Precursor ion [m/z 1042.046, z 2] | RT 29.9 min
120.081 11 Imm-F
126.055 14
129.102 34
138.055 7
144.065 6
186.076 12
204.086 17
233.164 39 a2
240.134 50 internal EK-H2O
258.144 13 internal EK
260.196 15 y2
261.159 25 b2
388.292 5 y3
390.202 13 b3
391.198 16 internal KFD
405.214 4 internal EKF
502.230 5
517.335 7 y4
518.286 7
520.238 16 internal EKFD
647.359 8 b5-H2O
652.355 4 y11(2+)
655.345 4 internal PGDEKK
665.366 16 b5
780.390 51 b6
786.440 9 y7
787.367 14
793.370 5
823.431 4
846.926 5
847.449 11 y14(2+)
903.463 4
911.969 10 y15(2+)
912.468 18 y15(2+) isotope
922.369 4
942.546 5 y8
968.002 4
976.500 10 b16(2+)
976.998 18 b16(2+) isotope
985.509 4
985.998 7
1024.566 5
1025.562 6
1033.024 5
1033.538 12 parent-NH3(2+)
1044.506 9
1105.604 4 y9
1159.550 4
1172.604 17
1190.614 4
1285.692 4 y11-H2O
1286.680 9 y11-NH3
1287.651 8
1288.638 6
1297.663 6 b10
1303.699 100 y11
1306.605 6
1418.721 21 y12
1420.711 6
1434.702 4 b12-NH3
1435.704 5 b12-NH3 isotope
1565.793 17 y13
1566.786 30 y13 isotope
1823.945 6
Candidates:
#1 FIEKFDPTYRPGDEKKL 99%
Modified residues: none; Elemental formula: C97H147N23O28; Calculated monoisotopic mass: 2082.0786 Da; Bonds covered: 12 of 16; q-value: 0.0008; Protein match: Uncharacterized protein LOC103515486 (LOC103515486, A0A1S3DC36); Protein positions: 72-88; Protein's organism: Diaphorina citri; Order taken from the database: F1-I2, P7-T8, P11-D13

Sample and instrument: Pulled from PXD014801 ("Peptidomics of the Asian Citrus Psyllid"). The biological material was derived from Diaphorina citri. Digestion: none; peptides measured without protease treatment. The instrument in this experiment was Orbitrap Fusion Lumos.